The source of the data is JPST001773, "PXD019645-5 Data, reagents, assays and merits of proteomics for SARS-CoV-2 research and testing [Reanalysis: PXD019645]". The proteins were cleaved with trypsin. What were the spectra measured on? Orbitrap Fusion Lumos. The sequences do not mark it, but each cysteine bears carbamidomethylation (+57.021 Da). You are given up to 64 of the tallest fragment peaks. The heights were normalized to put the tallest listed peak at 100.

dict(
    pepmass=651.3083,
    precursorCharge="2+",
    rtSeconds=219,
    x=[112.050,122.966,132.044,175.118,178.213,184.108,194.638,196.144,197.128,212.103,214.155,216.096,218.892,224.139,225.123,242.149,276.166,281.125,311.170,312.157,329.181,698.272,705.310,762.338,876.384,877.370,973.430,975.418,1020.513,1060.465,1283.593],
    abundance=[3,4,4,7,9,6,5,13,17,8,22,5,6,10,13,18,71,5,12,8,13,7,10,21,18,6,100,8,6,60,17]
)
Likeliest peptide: QLSPNGGQEDTR (confident, 99%)
Mods: none
Calculated mass: 1300.6008 Da
Precursor error: +1.0 ppm
Matched intensity: 77%
Bonds covered: 7 of 11
Precursor neutral mass: 1300.602 Da
Order not fixed by the main ion series: Q1-L2, G7-D10
Peak labels:
y1 175.118
y2 276.166
y6 705.310
y7 762.338
y8 876.384
y9 973.430
y10 1060.465
b2 242.149
b3 329.181
b2-H2O 224.139
b2-NH3 225.123
b3-H2O 311.170
b3-NH3 312.157
a2 214.155
internal-PN-CO 184.108
internal-PN 212.103